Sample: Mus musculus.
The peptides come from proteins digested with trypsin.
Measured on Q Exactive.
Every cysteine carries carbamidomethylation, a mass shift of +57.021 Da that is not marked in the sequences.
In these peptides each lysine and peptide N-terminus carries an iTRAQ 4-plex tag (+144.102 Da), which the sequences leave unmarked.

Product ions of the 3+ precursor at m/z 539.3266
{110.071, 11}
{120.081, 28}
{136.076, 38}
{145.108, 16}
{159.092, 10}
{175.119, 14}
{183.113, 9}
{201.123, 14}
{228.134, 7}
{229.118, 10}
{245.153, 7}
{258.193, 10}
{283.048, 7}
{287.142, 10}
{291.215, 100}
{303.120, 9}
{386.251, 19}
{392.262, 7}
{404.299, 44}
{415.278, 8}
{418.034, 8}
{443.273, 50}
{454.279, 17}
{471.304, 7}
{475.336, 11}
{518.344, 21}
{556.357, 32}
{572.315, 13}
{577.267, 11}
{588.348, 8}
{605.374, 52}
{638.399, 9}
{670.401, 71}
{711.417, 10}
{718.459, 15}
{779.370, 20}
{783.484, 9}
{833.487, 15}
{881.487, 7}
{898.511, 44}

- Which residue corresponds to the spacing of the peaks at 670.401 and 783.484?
  Delta = 113.083; match: leucine or isoleucine (L/I) (residue mass 113.084).

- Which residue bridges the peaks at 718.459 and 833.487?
  gap=115.028; residue=aspartate (D); residue mass=115.027

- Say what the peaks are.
  291.215 y(1) +K
404.299 y(2) +I
518.344 y(3) +N
605.374 y(4) +S
718.459 y(5) +I
833.487 y(6) +D
258.193 b(1) +L
443.273 b(3) +GQ
556.357 b(4) +L
670.401 b(5) +N
783.484 b(6) +I
898.511 b(7) +D
588.348 y(4)-NH3
881.487 b(7)-NH3
415.278 a(3)
183.113 internal IS-H2O
201.123 internal IS
228.134 internal LN
229.118 internal ID
145.108 intact tag

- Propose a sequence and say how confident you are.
  LGQLNIDISNIK
Certainty: 99%

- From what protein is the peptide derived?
  Glycerol kinase (Gk, Q64516), residues 75 to 86.

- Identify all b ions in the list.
  b1, b3, b4, b5, b6 and b7.

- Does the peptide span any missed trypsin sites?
  No.